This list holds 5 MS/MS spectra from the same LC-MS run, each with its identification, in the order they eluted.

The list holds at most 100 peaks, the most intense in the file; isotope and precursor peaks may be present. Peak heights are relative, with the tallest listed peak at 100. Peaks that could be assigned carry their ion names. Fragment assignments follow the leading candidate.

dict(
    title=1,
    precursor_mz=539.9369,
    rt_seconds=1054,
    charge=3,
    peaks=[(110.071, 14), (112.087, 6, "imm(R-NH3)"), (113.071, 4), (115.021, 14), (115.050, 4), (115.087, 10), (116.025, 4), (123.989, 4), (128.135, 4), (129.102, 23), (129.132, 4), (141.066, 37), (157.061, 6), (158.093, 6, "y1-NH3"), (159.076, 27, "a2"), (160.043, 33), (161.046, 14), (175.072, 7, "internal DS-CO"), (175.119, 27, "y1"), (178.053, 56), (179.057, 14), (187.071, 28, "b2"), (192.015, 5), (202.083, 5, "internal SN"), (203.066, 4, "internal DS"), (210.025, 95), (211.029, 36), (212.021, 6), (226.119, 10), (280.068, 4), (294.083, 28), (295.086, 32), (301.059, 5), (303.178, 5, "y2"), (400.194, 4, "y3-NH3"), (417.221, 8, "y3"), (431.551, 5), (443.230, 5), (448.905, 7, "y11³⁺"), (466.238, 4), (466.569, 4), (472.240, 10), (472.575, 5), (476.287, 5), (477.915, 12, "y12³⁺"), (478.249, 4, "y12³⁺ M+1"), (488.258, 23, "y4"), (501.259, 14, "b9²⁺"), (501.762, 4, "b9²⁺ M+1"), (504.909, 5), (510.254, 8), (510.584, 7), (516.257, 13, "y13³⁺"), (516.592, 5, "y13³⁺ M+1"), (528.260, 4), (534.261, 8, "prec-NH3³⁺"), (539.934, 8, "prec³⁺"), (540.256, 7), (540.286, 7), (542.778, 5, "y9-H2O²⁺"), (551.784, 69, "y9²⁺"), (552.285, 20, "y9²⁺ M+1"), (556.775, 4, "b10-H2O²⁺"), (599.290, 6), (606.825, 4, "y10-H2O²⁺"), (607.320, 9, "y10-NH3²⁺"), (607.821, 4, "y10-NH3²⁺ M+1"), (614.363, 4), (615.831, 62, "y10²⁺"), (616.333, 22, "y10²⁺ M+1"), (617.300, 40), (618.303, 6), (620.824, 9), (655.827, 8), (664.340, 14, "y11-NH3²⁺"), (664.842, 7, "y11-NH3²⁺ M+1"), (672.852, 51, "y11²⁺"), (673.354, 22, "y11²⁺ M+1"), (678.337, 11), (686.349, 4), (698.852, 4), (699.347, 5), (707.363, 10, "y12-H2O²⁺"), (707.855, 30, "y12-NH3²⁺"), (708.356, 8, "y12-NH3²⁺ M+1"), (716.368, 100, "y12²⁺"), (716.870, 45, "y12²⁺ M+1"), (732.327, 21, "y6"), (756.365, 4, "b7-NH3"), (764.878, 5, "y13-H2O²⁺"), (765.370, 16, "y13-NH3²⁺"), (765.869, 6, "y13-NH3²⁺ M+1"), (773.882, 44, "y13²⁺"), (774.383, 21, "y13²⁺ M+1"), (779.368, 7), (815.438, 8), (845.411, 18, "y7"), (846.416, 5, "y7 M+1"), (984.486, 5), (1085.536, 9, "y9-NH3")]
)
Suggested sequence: ADSNKTRIDEANQR (confidence 99%)

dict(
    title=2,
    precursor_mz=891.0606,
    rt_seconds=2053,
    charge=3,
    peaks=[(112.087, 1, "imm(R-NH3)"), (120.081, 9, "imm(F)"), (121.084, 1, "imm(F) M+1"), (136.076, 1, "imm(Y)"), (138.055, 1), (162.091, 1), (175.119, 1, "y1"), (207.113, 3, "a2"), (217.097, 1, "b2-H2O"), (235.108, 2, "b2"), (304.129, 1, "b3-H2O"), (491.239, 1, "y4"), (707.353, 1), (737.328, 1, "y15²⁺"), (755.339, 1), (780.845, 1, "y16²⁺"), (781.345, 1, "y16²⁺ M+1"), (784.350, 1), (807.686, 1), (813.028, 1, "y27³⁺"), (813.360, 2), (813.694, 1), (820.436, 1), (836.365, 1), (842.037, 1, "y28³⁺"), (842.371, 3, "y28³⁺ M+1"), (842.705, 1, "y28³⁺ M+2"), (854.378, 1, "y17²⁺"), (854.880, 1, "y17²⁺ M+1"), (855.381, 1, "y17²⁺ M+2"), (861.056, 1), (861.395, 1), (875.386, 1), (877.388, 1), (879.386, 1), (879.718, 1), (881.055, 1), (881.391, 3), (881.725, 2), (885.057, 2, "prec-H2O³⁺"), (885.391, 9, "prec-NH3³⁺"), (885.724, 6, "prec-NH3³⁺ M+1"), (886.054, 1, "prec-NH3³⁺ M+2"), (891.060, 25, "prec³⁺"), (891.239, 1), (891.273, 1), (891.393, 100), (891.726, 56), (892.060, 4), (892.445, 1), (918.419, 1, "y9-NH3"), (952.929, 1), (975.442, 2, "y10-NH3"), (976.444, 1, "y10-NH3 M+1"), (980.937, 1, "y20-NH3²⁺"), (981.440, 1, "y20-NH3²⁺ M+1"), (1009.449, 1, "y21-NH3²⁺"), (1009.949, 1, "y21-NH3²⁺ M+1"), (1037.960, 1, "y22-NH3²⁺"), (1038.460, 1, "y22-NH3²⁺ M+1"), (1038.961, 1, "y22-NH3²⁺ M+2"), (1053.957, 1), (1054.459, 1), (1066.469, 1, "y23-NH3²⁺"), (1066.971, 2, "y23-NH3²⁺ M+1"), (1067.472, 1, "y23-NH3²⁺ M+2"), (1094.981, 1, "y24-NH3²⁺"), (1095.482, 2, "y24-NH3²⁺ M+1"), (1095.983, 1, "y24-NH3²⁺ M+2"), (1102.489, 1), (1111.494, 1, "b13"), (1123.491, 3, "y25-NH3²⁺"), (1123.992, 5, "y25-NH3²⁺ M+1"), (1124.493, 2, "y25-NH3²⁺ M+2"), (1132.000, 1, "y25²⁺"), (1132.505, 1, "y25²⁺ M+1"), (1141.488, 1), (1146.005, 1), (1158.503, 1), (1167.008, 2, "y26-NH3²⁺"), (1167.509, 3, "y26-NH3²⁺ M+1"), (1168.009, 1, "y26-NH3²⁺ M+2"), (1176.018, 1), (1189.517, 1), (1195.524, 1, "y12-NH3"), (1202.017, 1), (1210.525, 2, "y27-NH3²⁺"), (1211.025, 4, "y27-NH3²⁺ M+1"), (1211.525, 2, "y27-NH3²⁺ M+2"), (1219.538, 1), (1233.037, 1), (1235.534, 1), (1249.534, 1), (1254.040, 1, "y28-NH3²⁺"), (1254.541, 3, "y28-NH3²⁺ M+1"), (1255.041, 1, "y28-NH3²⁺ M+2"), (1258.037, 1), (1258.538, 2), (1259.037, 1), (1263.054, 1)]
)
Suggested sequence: FSSSGGGGGGGRFSSSSGYGGGSSRVC[+57.0215]GR (confidence 90%)

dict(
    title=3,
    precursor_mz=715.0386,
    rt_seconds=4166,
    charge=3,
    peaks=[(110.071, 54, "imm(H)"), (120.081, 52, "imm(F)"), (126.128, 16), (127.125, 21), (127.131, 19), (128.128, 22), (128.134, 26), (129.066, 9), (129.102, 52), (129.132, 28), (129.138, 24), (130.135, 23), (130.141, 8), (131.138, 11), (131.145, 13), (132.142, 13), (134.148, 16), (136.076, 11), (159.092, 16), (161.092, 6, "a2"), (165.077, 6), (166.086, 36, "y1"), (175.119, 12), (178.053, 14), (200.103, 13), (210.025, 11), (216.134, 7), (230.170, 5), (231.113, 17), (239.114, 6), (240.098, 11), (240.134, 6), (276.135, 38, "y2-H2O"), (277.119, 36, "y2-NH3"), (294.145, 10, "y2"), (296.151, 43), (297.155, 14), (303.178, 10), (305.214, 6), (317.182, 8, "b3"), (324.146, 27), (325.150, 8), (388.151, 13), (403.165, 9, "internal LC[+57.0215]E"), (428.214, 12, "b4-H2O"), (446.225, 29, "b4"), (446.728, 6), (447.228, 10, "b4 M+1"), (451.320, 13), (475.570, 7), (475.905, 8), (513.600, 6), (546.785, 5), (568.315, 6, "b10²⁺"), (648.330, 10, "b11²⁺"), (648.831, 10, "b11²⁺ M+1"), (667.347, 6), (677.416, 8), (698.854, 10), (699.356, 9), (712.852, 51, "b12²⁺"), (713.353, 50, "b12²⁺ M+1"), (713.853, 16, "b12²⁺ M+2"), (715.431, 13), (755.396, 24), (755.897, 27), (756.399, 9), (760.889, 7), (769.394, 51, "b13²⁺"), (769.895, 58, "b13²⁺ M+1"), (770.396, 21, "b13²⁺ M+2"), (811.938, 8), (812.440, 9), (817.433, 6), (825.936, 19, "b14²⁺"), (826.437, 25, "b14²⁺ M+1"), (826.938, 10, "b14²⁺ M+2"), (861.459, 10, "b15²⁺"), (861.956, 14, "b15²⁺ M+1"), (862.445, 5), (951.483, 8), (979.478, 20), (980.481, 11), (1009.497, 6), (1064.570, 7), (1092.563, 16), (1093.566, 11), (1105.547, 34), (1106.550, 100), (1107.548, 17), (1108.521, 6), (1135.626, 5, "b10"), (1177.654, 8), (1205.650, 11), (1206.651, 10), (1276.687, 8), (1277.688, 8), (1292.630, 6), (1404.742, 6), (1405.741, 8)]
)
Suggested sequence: TSKEPVSRHLC[+57.0215]ELLAQQF (confidence 99%)

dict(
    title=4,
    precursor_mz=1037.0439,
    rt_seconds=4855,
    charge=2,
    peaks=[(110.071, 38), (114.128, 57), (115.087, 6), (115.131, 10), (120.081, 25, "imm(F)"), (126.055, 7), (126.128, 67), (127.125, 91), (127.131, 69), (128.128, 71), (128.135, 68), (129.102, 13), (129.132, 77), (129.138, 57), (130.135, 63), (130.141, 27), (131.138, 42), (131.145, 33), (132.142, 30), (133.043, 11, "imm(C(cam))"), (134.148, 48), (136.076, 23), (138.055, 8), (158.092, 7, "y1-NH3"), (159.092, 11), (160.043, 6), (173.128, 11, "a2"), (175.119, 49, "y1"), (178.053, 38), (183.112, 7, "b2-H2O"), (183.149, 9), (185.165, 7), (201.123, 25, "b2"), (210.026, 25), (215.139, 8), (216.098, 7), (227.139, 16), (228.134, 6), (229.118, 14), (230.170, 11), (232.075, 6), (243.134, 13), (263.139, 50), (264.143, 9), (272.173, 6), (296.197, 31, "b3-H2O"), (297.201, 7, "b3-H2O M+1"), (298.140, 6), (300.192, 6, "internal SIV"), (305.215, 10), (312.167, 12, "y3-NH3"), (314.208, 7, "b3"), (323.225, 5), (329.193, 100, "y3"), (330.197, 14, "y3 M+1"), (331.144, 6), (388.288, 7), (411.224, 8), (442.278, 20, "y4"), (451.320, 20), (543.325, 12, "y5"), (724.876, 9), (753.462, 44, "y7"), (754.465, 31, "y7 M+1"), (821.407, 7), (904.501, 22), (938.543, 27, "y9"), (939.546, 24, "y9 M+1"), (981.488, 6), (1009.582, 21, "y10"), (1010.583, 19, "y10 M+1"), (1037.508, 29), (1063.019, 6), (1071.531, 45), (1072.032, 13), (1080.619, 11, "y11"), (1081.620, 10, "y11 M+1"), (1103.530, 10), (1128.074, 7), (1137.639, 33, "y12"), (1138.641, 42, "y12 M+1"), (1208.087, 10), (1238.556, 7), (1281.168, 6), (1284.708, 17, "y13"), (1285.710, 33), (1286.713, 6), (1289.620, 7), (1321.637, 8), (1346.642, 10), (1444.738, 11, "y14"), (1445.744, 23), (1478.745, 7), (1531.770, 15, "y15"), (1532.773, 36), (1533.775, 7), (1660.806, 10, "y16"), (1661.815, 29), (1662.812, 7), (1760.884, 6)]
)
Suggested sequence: ISIVESC[+57.0215]FGAAGQPLTIPGR (confidence 99%)

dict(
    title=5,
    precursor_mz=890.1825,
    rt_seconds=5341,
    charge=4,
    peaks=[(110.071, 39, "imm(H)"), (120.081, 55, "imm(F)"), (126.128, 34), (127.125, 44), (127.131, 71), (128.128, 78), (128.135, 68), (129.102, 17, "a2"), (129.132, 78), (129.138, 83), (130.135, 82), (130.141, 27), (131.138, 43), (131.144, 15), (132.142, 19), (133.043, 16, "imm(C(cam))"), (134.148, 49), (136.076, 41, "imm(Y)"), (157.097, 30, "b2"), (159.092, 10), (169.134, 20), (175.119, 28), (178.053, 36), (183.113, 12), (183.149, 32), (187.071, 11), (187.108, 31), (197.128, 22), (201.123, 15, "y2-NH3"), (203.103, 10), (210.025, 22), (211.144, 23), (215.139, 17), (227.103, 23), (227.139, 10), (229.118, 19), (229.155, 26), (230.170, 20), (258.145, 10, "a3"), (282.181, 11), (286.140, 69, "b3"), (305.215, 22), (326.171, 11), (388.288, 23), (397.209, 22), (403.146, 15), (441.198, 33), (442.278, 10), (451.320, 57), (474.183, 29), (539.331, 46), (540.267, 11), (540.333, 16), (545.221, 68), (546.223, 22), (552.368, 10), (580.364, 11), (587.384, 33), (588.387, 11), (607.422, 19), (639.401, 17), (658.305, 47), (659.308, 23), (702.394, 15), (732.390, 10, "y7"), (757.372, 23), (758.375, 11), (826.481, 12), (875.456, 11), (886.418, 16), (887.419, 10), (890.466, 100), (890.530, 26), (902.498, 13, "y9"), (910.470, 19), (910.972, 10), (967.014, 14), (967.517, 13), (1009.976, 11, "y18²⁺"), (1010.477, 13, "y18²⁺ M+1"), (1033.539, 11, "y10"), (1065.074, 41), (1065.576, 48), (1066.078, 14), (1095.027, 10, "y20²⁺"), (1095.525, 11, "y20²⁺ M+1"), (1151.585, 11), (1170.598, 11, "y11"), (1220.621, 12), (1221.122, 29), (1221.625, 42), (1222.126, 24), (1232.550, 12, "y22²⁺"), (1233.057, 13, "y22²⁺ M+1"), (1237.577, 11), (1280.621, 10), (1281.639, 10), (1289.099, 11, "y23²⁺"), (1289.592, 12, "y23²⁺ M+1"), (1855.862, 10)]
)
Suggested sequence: VGEVPLADSILC[+57.0215]DGLTDAFHNYHMGITAENVAK (confidence 90%)

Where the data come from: The study's record names Acyrthosiphon pisum and Mus musculus. Sample conditions: material: tissue membrane protein fraction (pooled TMT mix of six tissues); tmt channels: kidney, heart, brain, liver, brown adipose tissue, white adipose tissue (2 replicates each), tissue mixture; extract: SDC-ACE enriched de-palmitoylated peptides; method: TMTpro labelling, high pH RP fractionation, Orbitrap Exploris 480, HCD; fraction: high pH fraction 03. Proteins were cut into peptides with trypsin. Ion dissociation was performed by HCD.